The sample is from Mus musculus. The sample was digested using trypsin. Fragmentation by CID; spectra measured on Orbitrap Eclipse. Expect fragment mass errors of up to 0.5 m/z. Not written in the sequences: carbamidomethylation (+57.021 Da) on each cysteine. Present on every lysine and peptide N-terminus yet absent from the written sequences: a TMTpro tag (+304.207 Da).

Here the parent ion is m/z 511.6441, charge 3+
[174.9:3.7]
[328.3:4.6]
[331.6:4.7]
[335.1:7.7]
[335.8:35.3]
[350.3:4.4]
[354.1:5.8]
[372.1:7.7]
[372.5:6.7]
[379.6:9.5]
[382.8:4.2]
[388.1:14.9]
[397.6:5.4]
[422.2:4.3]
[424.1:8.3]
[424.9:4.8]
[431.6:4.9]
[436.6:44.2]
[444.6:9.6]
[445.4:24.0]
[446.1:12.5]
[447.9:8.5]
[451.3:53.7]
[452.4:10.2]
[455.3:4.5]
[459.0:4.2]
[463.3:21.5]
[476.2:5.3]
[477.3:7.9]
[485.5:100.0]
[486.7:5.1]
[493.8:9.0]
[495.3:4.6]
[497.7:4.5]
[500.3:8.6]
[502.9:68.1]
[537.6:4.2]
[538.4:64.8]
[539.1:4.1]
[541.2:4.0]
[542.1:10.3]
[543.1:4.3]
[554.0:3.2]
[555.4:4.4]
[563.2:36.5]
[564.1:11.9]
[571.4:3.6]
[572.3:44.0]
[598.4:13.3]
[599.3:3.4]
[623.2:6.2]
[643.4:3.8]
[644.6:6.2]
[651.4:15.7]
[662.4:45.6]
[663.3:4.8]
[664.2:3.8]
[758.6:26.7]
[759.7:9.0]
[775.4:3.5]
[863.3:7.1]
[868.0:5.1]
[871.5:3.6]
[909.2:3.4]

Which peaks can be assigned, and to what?
563.2 y4, 662.4 y5, 331.6 y5++, 775.4 y6, 388.1 y6++, 445.4 y7++, 644.6 b3, 758.6 b4, 436.6 b5++, 485.5 b6++, 564.1 y4 iso1, 663.3 y5 iso1, 759.7 b4 iso1

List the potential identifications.
LLLNLVDCIR, 98%

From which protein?
Transformation/transcription domain-associated protein (Trrap, A0A1D5RLL4), residues 422 to 431.

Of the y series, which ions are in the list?
y4, y5, y6 and y7.

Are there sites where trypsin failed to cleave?
There are none.